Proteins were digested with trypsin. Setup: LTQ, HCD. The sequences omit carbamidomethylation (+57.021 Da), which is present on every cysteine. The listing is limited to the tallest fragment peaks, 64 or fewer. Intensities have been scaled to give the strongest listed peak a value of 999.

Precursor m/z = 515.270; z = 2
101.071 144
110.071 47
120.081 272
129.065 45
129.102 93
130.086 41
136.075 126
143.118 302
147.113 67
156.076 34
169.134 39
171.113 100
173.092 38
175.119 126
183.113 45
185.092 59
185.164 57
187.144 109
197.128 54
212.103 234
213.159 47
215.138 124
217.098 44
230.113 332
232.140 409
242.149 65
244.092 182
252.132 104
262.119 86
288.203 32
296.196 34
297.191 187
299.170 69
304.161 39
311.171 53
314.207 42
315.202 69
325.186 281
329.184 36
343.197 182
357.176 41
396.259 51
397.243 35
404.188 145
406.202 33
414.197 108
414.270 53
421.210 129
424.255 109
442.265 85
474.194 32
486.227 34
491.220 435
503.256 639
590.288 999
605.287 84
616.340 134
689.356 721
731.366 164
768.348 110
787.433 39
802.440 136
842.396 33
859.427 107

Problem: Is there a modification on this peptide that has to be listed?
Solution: No, nothing to report.

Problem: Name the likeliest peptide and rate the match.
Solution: {"GIQDIPSGSR": 0.99}

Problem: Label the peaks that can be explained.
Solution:
| m/z | ion |
|---|---|
| 175.119 | y1 |
| 406.202 | y4 |
| 503.256 | y5 |
| 252.132 | y5^2+ |
| 616.340 | y6 |
| 731.366 | y7 |
| 859.427 | y8 |
| 171.113 | b2 |
| 299.170 | b3 |
| 414.197 | b4 |
| 486.227 | y5-NH3 |
| 842.396 | y8-NH3 |
| 421.210 | y8-H2O^2+ |
| 143.118 | a2 |
| 357.176 | IQD internal |
| 101.071 | imm. Q |

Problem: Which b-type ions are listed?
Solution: b2, b3 and b4.

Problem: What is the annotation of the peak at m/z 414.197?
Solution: Ion: b4. m/z: 414.197. Corresponds to the first 4 residues (GIQD), charge 1+.

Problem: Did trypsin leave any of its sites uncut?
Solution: Zero.